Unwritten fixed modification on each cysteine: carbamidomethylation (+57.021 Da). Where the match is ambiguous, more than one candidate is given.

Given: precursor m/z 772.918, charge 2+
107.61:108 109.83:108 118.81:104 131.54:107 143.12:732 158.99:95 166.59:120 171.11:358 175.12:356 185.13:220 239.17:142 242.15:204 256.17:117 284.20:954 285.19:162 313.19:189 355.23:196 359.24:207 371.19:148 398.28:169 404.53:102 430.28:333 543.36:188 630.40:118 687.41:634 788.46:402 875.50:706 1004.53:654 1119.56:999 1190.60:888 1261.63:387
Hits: {"GILAADESTGSIAK[+56.0262]R": 0.90}
PTMs: propionylation on K14 | Chemical formula: C65H113N19O24 | Calculated mass: 1543.8206 Da | Matched intensity: 84% | Bonds covered: 13 of 14 | Observed mass: 1543.821 Da | Residues the ladder does not order: G1-I2
Marked peaks:
m/z 143.12: a2
m/z 171.11: b2
m/z 175.12: y1
m/z 185.13: int. LA
m/z 256.17: int. AK[+56.0262]
m/z 284.20: b3
m/z 355.23: b4
m/z 359.24: y2
m/z 371.19: int. LAAD
m/z 430.28: y3
m/z 543.36: y4
m/z 630.40: y5
m/z 687.41: y6
m/z 788.46: y7
m/z 875.50: y8
m/z 1004.53: y9
m/z 1119.56: y10
m/z 1190.60: y11
m/z 1261.63: y12

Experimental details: Species: Mus musculus. Recorded for this sample: strain: 3T3-L1; material: differentiating adipocyte cells; extract: acetyl-lysine peptide immunoaffinity enrichment. The peptides result from digestion with trypsin. Analysis was carried out on Q Exactive HF.